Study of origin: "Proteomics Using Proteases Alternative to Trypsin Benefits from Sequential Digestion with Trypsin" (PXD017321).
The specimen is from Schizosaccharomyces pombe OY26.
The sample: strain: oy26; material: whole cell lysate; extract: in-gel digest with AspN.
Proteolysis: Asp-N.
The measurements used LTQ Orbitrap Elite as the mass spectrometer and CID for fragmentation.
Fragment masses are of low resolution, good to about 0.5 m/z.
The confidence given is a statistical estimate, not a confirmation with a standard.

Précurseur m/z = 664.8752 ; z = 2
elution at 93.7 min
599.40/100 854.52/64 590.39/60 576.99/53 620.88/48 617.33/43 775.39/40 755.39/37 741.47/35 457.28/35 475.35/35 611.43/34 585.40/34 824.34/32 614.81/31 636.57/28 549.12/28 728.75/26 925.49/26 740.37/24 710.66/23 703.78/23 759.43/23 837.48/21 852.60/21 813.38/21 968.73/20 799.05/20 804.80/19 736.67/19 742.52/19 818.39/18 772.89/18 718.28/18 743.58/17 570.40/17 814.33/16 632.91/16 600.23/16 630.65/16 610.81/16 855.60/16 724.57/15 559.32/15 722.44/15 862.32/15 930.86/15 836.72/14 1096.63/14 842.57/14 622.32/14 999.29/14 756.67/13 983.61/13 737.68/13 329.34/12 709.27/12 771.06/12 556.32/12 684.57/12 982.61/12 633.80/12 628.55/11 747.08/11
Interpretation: DVIEINAVKNTL - near certain
Chemical formula: C58H101N15O20 | Theoretical neutral mass: 1327.7347 Da | Share of listed intensity explained: 25% | Cleavages seen: 7 of 11 | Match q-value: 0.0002 | Measured neutral mass: 1327.736 Da | Residues the ladder does not order: D1-E4, N6-A7
Assignments: 599.40 b11++; 854.52 b8; 755.39 b7; 457.28 b4; 475.35 y4; 759.43 y7; 837.48 b8-NH3; 570.40 b5; 855.60 b8 M+1; 1096.63 b10; 983.61 y9-H2O; 982.61 b9